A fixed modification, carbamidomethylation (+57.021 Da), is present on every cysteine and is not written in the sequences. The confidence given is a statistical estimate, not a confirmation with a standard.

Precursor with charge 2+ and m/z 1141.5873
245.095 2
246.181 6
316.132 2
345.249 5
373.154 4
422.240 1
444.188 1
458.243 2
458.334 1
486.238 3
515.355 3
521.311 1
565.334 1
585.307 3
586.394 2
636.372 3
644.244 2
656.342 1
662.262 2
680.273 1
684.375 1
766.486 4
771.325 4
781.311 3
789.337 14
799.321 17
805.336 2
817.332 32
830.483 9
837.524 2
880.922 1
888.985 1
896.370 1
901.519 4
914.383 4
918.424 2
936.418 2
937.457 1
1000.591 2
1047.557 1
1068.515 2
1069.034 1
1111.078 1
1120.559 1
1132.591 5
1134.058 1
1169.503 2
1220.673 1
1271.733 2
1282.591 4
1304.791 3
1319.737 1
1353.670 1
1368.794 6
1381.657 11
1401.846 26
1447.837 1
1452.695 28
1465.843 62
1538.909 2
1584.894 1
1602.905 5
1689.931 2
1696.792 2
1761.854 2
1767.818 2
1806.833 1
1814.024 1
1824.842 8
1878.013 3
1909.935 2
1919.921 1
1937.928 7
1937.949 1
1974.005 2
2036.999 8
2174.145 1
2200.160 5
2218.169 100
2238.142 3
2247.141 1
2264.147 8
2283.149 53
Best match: TSSETSSHPPGTIVAPM[Oxidation]AGLVVK
Confidence: almost certain
Modified residues: oxidation on M17
Backbone bonds with an ion: 17 of 22
Order not fixed by the main ion series: T1-S2, S3-E4, G11-T12, P16-M17, V22-K23
Annotation: y15 (1465.843), b8 (817.332), b15 (1452.695), y15-64 (1401.846), b8-18 (799.321), a8 (789.337), b14 (1381.657), y8 (830.483), b21 (2036.999), b19 (1824.842), b20 (1937.928), y14 (1368.794), y2 (246.181), prec-18^2 (1132.591), y16 (1602.905), y3 (345.249), y9 (901.519), b13 (1282.591), y8-64 (766.486), PM[Oxidation]AG internal (373.154), b9 (914.383), y19 (1878.013), PM[Oxidation]AGL internal (486.238), y13^2 (636.372), y14-64 (1304.791), y5 (515.355), PM[Oxidation]AGLV internal (585.307), APM[Oxidation] internal (316.132), y10 (1000.591), b7-18 (662.262), PM[Oxidation] internal (245.095), y6 (586.394), y13 (1271.733), y16-64 (1538.909), b17 (1696.792), b18 (1767.818), y17 (1689.931), a20 (1909.935), y9-64 (837.524), b12 (1169.503), y16-18 (1584.894), y15-18 (1447.837), b20-18 (1919.921), y21^2 (1047.557), a14 (1353.670), b7 (680.273), b19-18 (1806.833), PPGTIV internal (565.334), b9-18 (896.370), y4 (458.334), y18^2 (888.985), y19-64 (1814.024)

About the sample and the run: Derived from Arabidopsis thaliana. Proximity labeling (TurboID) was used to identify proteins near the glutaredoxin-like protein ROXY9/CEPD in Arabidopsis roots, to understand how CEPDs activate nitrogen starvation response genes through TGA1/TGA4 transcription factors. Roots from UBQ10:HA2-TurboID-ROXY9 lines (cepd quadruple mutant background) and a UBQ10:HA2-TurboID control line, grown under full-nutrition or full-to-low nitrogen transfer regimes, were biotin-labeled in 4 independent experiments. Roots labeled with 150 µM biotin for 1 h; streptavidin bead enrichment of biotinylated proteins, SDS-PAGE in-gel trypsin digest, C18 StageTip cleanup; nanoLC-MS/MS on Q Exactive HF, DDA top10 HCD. Sample conditions: strain: Col-0; material: root; treatment: biotin 150 µM, 1 h; extract: streptavidin pull-down of biotinylated proteins. Proteolysis: trypsin. The instrument used was Q Exactive HF. The peak lists were processed by MaxQuant, which moves fragments of known charge to their 1+ m/z.